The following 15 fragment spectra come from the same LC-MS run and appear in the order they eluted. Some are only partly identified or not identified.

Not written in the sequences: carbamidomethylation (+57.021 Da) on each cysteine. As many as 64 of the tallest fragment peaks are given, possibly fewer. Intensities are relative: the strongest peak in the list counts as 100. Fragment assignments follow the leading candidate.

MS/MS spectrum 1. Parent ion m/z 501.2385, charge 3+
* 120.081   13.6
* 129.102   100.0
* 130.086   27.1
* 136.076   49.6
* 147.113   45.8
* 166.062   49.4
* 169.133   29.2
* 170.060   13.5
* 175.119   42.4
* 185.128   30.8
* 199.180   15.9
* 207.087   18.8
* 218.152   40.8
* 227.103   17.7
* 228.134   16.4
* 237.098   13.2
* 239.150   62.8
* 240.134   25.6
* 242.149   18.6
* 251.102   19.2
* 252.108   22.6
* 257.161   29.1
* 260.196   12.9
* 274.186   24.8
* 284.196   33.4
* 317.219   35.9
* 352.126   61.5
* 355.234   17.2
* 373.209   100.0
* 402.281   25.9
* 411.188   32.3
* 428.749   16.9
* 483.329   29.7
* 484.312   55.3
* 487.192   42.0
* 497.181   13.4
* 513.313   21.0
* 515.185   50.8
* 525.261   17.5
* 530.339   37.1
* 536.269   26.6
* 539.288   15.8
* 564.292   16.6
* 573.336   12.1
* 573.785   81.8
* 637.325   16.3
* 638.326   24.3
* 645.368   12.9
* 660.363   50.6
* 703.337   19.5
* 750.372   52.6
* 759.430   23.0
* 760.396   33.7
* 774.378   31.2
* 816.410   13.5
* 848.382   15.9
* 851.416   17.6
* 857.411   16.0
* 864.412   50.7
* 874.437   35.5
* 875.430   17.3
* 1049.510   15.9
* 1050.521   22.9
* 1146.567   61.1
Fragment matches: 175.119 = y1 | 274.186 = y2 | 402.281 = y3 | 530.339 = y4 | 645.368 = y5 | 760.396 = y6 | 874.437 = y7 | 166.062 = b1 | 237.098 = b2 | 352.126 = b3 | 515.185 = b4 | 257.161 = y2-NH3 | 513.313 = y4-NH3 | 857.411 = y7-NH3 | 497.181 = b4-H2O | 487.192 = a4 | 136.076 = imm(Y)
Leading candidate: (fo)-HADYLNDDQKVR
Posterior probability: 90%
Elemental formula: C63H96N20O23
Theoretical neutral mass: 1500.6957 Da

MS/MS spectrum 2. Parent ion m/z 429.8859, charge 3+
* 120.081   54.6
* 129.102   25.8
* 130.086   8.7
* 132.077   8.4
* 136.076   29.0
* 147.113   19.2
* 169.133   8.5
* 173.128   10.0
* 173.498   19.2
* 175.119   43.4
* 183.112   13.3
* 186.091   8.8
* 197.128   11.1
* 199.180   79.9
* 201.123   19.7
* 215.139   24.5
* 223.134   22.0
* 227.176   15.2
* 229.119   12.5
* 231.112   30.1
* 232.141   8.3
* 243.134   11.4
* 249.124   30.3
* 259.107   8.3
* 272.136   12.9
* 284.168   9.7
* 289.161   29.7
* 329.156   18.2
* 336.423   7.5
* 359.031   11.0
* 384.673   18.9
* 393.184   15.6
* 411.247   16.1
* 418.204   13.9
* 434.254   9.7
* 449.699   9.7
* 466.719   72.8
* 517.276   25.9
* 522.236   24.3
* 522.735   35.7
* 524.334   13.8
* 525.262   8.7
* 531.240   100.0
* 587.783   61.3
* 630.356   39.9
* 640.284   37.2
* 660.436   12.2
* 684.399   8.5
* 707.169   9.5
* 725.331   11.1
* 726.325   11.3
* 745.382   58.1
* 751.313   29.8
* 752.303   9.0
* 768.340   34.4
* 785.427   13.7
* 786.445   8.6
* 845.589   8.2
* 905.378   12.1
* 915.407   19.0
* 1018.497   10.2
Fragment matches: 175.119 = y1 | 232.141 = y2 | 289.161 = y3 | 223.134 = y4(2+) | 329.156 = y6(2+) | 393.184 = y7(2+) | 466.719 = y8(2+) | 531.240 = y9(2+) | 587.783 = y10(2+) | 227.176 = b2 | 272.136 = y3-NH3 | 640.284 = y6-NH3 | 768.340 = y7-NH3 | 384.673 = y7-NH3(2+) | 915.407 = y8-NH3 | 522.236 = y9-H2O(2+) | 199.180 = a2 | 215.139 = int LE-CO | 243.134 = int LE | 120.081 = imm(F)
Leading candidate: LLEFQN(-nh3)DRGGR
Posterior probability: 70%

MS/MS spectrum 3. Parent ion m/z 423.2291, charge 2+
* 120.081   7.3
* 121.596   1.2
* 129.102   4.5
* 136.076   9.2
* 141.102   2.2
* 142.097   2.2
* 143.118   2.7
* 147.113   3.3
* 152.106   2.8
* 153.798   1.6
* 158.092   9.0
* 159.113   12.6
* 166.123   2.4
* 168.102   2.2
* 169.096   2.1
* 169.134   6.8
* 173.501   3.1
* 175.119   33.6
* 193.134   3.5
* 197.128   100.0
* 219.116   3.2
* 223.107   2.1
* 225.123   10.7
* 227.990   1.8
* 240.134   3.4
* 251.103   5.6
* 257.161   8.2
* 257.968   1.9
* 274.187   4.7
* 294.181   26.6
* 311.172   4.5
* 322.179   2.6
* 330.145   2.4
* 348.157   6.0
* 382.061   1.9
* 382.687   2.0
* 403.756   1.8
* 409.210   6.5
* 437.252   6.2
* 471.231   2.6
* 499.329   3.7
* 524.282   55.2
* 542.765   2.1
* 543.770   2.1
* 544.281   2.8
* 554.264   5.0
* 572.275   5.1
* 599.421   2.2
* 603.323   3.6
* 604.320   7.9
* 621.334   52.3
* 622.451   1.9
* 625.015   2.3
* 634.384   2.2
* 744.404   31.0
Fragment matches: 175.119 = y1 | 274.187 = y2 | 437.252 = y3 | 621.334 = y5 | 311.172 = y5(2+) | 225.123 = b2 | 409.210 = b4 | 572.275 = b5 | 158.092 = y1-NH3 | 257.161 = y2-NH3 | 603.323 = y5-H2O | 554.264 = b5-H2O | 197.128 = a2 | 544.281 = a5 | 330.145 = int SPY-H2O | 348.157 = int SPY | 136.076 = imm(Y)
Leading candidate: (fo)-VPSPYVR
Posterior probability: 50%
Alternatives: (fo)-VPPSYVR (35%)
These differ by one swap of neighbours.

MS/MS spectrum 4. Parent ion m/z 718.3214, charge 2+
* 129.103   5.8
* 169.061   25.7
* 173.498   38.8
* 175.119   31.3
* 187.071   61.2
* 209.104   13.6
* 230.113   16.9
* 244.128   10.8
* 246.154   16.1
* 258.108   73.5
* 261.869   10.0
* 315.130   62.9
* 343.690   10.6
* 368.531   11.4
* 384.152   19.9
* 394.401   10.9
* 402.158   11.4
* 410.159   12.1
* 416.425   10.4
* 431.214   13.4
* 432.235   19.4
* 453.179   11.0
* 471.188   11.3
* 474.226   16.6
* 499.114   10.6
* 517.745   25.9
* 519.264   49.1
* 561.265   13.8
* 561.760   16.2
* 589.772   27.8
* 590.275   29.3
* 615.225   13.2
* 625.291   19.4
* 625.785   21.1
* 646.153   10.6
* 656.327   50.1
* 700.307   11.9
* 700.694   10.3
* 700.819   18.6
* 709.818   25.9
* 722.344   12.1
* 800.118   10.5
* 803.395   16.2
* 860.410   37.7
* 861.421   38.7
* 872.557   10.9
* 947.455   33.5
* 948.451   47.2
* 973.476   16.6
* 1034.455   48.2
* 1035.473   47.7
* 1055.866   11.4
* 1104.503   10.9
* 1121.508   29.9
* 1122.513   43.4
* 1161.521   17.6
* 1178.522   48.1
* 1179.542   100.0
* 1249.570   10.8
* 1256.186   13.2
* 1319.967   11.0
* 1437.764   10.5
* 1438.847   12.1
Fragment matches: 175.119 = y1 | 246.154 = y2 | 432.235 = y3 | 519.264 = y4 | 656.327 = y5 | 803.395 = y6 | 860.410 = y7 | 947.455 = y8 | 474.226 = y8(2+) | 517.745 = y9(2+) | 1121.508 = y10 | 561.265 = y10(2+) | 1178.522 = y11 | 589.772 = y11(2+) | 1249.570 = y12 | 625.291 = y12(2+) | 187.071 = b2 | 258.108 = b3 | 315.130 = b4 | 402.158 = b5 | 1104.503 = y10-NH3 | 1161.521 = y11-NH3 | 169.061 = b2-H2O | 384.152 = b5-H2O | 471.188 = b6-H2O | 230.113 = a3 | 709.818 = prec-NH3(2+) | 590.275 = y11(2+) isotope | 861.421 = y7 isotope
Leading candidate: (fo)-SAAGSSSGFHSWAR
Posterior probability: 90%
Elemental formula: C61H86N20O21
Theoretical neutral mass: 1434.6276 Da

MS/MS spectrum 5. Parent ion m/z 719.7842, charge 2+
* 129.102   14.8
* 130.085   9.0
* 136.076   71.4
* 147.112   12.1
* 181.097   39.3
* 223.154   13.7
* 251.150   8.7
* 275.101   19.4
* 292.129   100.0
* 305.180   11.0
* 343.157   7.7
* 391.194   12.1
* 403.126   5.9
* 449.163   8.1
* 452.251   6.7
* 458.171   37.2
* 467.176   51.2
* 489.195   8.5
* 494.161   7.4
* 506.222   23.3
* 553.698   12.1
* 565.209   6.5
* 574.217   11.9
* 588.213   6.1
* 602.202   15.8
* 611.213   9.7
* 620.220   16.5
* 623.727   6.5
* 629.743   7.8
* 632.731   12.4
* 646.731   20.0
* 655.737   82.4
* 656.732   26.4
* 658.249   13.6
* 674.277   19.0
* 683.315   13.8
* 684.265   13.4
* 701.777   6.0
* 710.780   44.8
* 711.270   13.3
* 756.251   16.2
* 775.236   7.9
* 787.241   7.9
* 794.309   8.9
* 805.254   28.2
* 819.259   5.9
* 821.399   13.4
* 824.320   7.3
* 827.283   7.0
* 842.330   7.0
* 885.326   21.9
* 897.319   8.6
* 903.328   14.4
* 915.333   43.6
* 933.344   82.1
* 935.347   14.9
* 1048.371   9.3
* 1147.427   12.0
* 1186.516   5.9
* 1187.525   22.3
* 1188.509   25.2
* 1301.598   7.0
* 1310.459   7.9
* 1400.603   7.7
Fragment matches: 147.112 = y1 | 305.180 = y3 | 452.251 = y4 | 683.315 = y6 | 933.344 = y8 | 467.176 = y8(2+) | 1048.371 = y9 | 1147.427 = y10 | 574.217 = y10(2+) | 292.129 = b2 | 391.194 = b3 | 506.222 = b4 | 756.251 = b6 | 827.283 = b7 | 129.102 = y1-H2O | 130.085 = y1-NH3 | 819.259 = y7-NH3 | 915.333 = y8-H2O | 458.171 = y8-H2O(2+) | 565.209 = y10-H2O(2+) | 629.743 = y11-NH3(2+) | 275.101 = b2-NH3 | 489.195 = b4-NH3 | 710.780 = prec-H2O(2+) | 711.270 = prec-NH3(2+) | 343.157 = int QVD | 136.076 = imm(Y)
Leading candidate: YQVDPDACFSAK with a calcium ion in place of two protons (+37.947 Da) (unlocalised)
Posterior probability: 90%

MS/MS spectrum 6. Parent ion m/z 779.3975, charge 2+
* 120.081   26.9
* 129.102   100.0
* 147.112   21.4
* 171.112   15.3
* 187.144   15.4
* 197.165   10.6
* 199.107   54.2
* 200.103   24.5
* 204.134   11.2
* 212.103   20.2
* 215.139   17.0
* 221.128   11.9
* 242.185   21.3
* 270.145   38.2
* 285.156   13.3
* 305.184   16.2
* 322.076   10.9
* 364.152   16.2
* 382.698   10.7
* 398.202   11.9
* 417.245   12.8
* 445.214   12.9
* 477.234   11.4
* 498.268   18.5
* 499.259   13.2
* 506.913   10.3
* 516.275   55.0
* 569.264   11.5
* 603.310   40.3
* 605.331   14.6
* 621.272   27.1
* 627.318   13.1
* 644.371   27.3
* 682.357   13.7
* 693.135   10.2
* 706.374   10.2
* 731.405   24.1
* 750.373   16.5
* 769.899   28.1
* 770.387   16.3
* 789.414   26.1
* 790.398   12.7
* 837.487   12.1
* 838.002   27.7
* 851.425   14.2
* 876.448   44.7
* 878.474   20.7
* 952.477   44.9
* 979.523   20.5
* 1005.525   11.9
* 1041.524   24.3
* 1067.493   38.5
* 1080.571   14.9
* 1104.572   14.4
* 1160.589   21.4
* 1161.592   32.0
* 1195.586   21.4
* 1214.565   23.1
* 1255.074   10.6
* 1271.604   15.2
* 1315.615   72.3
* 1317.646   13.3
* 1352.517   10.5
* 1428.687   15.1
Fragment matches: 147.112 = y1 | 417.245 = y4 | 789.414 = y8 | 876.448 = y9 | 1160.589 = y12 | 199.107 = b2 | 270.145 = b3 | 398.202 = b4 | 569.264 = b6 | 682.357 = b7 | 129.102 = y1-H2O | 1271.604 = y13-NH3 | 171.112 = a2 | 770.387 = prec-H2O(2+) | 285.156 = int GNL
Leading candidate: (fo)-AVAQGNLSSADVQAAK
Posterior probability: 85%
Elemental formula: C64H108N20O25
Theoretical neutral mass: 1556.7794 Da

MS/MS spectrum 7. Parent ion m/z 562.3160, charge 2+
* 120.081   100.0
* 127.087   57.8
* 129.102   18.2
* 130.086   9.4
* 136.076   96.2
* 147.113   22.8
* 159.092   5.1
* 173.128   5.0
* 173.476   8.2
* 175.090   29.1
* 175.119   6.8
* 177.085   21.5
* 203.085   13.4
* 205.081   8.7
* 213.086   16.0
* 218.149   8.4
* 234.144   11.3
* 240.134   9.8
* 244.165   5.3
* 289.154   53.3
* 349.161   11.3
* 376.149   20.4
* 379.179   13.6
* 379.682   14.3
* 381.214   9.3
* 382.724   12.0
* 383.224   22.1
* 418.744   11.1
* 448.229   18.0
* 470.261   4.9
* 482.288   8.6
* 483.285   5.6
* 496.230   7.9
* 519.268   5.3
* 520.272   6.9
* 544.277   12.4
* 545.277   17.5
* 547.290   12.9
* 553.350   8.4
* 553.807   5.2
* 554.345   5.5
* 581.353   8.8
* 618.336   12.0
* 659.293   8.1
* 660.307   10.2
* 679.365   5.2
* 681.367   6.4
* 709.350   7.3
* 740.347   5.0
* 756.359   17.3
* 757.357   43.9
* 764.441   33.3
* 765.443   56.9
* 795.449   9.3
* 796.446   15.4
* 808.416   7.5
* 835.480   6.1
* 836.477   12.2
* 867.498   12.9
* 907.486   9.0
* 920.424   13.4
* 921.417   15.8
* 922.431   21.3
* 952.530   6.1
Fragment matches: 147.113 = y1 | 218.149 = y2 | 553.350 = y5 | 764.441 = y7 | 382.724 = y7(2+) | 835.480 = y8 | 289.154 = b2 | 129.102 = y1-H2O | 130.086 = y1-NH3 | 553.807 = prec-NH3(2+) | 349.161 = int PNH | 448.229 = int PNHV | 618.336 = int PNHVVA | 120.081 = imm(F)
Leading candidate: (fo)-IFAPNHVVAK
Posterior probability: 80%

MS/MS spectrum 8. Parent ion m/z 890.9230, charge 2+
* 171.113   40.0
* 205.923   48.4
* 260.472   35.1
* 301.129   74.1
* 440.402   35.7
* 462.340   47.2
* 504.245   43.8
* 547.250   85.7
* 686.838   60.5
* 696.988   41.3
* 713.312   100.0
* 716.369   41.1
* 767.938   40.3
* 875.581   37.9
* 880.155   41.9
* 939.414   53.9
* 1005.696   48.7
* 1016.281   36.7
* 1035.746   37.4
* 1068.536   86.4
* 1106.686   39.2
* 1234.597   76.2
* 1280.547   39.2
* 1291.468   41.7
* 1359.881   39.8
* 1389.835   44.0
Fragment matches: 547.250 = y4 | 1068.536 = y9 | 713.312 = b7 | 939.414 = b9 | 1234.597 = b12
Leading candidate: (fo)-GGDPTKEPEPVVHYDI
Posterior probability: 25%
Alternatives: GGDPT(fo)KEPEPVVHYDI (5%)
The peaks do not settle the modification site.

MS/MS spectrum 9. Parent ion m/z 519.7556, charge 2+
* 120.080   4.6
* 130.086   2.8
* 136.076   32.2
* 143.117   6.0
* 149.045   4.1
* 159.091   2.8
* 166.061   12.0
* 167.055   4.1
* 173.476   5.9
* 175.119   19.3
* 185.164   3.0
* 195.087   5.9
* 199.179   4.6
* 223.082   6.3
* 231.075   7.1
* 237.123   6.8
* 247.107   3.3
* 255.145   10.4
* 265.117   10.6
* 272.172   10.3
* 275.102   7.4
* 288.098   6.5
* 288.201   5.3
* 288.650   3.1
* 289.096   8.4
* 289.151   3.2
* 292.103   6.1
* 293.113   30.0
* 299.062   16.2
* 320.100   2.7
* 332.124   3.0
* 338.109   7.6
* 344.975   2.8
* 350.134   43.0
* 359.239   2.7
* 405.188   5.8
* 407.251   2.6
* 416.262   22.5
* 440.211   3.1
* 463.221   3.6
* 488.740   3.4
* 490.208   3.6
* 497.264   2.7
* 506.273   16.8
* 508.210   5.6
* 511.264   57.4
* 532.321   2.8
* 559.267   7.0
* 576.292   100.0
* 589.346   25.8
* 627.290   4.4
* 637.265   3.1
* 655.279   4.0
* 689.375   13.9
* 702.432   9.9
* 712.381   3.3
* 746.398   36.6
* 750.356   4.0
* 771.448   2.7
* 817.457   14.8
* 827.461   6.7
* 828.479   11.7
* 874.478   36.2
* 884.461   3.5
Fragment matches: 175.119 = y1 | 288.201 = y2 | 359.239 = y3 | 416.262 = y4 | 576.292 = y5 | 288.650 = y5(2+) | 689.375 = y6 | 746.398 = y7 | 293.113 = b2 | 350.134 = b3 | 463.221 = b4 | 559.267 = y5-NH3 | 275.102 = b2-H2O | 332.124 = b3-H2O | 265.117 = a2 | 289.096 = int CGA | 136.076 = imm(Y)
Leading candidate: (fo)-TYGICGAIR
Posterior probability: 80%
Alternatives: T(fo)YGICGAIR (5%)
The peaks do not settle the modification site.

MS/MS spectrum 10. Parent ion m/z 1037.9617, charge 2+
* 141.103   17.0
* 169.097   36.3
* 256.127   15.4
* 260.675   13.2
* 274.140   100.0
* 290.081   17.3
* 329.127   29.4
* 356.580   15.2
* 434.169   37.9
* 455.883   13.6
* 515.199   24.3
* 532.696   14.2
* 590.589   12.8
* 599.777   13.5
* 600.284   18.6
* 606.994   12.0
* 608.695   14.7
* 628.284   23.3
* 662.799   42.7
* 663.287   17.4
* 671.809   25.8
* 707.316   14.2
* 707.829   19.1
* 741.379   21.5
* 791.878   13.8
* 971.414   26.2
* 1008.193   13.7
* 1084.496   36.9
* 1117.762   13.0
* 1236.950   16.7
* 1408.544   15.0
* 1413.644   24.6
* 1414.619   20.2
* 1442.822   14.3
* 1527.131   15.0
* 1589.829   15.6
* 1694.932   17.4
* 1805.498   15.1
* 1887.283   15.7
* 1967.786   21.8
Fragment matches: 274.140 = y3 | 434.169 = y4 | 515.199 = b4 | 628.284 = b5 | 741.379 = b6 | 971.414 = b8 | 1084.496 = b9 | 599.777 = b10(2+) | 671.809 = b12(2+) | 1413.644 = b13 | 707.316 = b13(2+) | 256.127 = y3-H2O | 662.799 = b12-H2O(2+) | 663.287 = b12-NH3(2+) | 600.284 = a5 | 141.103 = int PA-CO | 169.097 = int PA | 290.081 = int EC | 329.127 = int CPA
Leading candidate: (fo)-HPHDIIDDINSGAVECPAS
Posterior probability: 70%

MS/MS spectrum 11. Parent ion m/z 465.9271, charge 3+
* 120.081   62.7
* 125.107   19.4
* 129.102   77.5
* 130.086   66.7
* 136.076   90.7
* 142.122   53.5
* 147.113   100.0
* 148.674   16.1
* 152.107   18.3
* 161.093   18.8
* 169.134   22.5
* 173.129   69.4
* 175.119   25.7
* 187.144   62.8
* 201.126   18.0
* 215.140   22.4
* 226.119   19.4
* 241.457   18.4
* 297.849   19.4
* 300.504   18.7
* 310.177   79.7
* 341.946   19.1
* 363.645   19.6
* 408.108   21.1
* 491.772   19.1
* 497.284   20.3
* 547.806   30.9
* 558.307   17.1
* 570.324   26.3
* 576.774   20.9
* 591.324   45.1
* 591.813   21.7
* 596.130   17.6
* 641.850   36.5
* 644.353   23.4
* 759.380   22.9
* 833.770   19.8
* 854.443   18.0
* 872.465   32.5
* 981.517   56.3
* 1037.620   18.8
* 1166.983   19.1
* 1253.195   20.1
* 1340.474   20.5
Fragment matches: 147.113 = y1 | 310.177 = y2 | 570.324 = y4 | 981.517 = y7 | 547.806 = y8(2+) | 591.324 = y9(2+) | 641.850 = y10(2+) | 215.140 = b2 | 129.102 = y1-H2O | 130.086 = y1-NH3 | 187.144 = a2 | 226.119 = int D(-h2o)K | 120.081 = imm(F) | 136.076 = imm(Y)
Leading candidate: LTSID(-h2o)KWFLYK
Posterior probability: 85%
Elemental formula: C70H102N14O16
Theoretical neutral mass: 1394.7598 Da

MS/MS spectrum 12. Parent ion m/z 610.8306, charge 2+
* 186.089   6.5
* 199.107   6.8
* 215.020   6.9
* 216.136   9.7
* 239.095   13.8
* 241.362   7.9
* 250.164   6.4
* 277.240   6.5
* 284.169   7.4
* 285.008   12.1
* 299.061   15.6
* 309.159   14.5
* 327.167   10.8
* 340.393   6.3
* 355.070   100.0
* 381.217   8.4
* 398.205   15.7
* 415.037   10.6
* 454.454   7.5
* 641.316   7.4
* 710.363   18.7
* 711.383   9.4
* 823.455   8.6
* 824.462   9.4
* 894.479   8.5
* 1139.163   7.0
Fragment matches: 381.217 = y3 | 710.363 = y6 | 823.455 = y7 | 894.479 = y8 | 199.107 = b2 | 327.167 = b3 | 398.205 = b4 | 309.159 = b3-H2O
Leading candidate: (fo)-LGQALTEVYAK
Posterior probability: 85%
Elemental formula: C55H89N13O18
Theoretical neutral mass: 1219.6449 Da

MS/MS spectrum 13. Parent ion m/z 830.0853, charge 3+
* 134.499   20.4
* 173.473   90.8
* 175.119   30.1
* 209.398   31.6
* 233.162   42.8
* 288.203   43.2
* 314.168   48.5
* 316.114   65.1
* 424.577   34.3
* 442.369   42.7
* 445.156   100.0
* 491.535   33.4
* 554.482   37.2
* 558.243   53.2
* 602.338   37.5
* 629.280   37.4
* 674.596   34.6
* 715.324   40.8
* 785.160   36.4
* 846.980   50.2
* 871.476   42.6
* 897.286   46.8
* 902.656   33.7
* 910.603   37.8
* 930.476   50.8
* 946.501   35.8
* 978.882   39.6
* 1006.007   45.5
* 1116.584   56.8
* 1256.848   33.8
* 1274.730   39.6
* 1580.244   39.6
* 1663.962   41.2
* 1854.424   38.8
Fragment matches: 175.119 = y1 | 288.203 = y2 | 946.501 = y8 | 1116.584 = y10 | 930.476 = y17(2+) | 316.114 = b3 | 445.156 = b4 | 558.243 = b5 | 629.280 = b6
Leading candidate: (fo)-SEAELATALSDKQGLETEVAELR
Posterior probability: 40%

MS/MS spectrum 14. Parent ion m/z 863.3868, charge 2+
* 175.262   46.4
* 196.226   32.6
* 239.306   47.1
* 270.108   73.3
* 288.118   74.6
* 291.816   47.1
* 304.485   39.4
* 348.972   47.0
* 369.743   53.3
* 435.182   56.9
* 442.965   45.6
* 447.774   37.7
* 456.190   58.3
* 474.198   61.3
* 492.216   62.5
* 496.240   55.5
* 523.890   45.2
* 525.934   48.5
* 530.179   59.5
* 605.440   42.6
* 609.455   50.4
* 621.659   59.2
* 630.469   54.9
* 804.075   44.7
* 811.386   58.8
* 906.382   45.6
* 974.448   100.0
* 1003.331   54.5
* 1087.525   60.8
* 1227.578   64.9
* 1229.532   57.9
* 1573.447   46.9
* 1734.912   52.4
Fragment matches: 496.240 = y4 | 811.386 = y7 | 974.448 = y8 | 1087.525 = y9 | 288.118 = b3 | 435.182 = b4 | 492.216 = b5 | 270.108 = b3-H2O | 474.198 = b5-H2O
Leading candidate: (fo)-TTGFGM(ox)IYDSLDYAK
Posterior probability: 85%
Elemental formula: C77H112N16O27S
Theoretical neutral mass: 1724.7604 Da

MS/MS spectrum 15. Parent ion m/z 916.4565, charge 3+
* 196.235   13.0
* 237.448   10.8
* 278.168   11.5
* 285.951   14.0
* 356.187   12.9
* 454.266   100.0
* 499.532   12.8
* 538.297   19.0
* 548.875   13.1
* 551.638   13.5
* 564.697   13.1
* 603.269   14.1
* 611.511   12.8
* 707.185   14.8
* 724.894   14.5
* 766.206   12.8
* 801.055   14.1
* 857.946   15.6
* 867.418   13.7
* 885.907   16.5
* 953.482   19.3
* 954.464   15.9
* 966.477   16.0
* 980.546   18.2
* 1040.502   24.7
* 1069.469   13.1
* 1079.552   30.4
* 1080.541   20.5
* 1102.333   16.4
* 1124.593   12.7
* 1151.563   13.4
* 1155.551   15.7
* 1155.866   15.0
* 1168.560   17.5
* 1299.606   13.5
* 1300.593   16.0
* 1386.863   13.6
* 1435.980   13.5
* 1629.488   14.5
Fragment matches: 953.482 = y9 | 1040.502 = y10 | 1168.560 = y11 | 1299.606 = y12 | 867.418 = b8 | 966.477 = b9 | 1079.552 = b10
Leading candidate: (fo)-VPPETIDSVIVGNVMQSSSDAAYLAR
Posterior probability: 30%

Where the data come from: The sample was taken from Mus musculus. Experimental condition: strain: CD-1 IGS. The proteins were cleaved with trypsin. Acquisition instrument: Orbitrap Fusion.